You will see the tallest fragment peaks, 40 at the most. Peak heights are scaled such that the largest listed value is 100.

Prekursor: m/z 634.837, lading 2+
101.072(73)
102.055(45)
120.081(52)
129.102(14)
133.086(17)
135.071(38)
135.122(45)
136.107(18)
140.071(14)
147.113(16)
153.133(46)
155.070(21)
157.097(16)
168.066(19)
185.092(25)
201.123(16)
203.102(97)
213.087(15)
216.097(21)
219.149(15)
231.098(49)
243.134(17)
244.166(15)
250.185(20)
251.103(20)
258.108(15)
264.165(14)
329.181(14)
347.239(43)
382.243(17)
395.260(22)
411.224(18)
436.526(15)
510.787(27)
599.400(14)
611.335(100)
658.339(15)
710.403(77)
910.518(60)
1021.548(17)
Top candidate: TEQSLVSELEK(+6.02)
Assignment confidence: very strong, 99%
PTMs: a heavy SILAC label on K11 | Molecular formula: C47[13C]6H91N13O22 | Monoisotopic mass: 1267.6603 Da | Matched intensity: 66% | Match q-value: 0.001 | From protein: Leucine zipper protein 1 (Luzp1, Q8R4U7) | Position in protein: 175-185 | Protein's organism: Mus musculus | Stretches of unproven order: T1-E2, S4-L5, S7-E8, L9-E10
What each peak is:
ion	m/z
Q immonium	101.07
E immonium	102.06
y(1)-H2O	135.12
y(1)-NH3	136.11
y(1)	153.13
internal SL	201.12
a(2)	203.10
b(2)-H2O	213.09
internal QS	216.10
b(2)	231.10
internal EL	243.13
internal EQ	258.11
y(2)-H2O	264.17
internal QSL	329.18
y(3)	395.26
y(9)-H2O++	510.79
y(5)	611.34
b(6)	658.34
y(6)	710.40
y(8)	910.52
y(9)-NH3	1021.55

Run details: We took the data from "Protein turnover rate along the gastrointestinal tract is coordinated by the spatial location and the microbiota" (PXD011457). Taxonomy: Mus musculus. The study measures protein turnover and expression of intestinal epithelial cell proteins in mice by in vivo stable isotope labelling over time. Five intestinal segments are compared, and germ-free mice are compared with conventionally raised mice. Conditions of this sample: treatment: germ-free. Enzymatic digestion was performed using trypsin. Acquired with HCD fragmentation.